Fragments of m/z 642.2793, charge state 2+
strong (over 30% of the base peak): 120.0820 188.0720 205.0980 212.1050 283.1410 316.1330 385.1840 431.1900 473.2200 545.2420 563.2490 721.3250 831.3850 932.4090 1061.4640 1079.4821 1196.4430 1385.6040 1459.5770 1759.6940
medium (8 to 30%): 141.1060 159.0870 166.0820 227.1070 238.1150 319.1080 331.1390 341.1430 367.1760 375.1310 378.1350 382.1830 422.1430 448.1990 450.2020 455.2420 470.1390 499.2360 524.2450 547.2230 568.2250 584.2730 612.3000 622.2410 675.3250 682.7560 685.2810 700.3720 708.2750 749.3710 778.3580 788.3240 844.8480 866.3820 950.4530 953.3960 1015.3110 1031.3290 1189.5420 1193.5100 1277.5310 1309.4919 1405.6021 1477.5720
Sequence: SAGDFGSVGATEW
Certainty: near certain, 99%
Other contenders: nothing close
Mods: none
Precursor mass error: -2.0 ppm
Matched intensity: 31%
Bonds covered: 7 of 12
Protein: Transferrin receptor protein 1 (TFRC, P02786)
Location: 454-466
Organism: Homo sapiens
Measured neutral mass: 1282.544 Da
Peak annotations:
  205.0980 y1+
  563.2490 y5+
  749.3710 y7+
  331.1390 b4+
  622.2410 b7+
  721.3250 b8+
  778.3580 b9+
  950.4530 b11+
  1079.4821 b12+
  316.1330 y2-H2O+
  545.2420 y5-H2O+
  831.3850 b10-H2O+
  932.4090 b11-H2O+
  1061.4640 b12-H2O+
  120.0820 imm F

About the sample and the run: Biological source: Homo sapiens. Recorded for this sample: run type: fraction series; strain: IHW09093; material: HLA-homozygous B lymphoblastoid cells; medium: RPMI with 15% fetal bovine serum and sodium pyruvate; extract: HLA-DQ-bound peptides (SPVL3 antibody affinity eluate); fraction: RP-HPLC fraction 22. The peptides were analyzed without enzymatic digestion. The data come from TripleTOF 5600.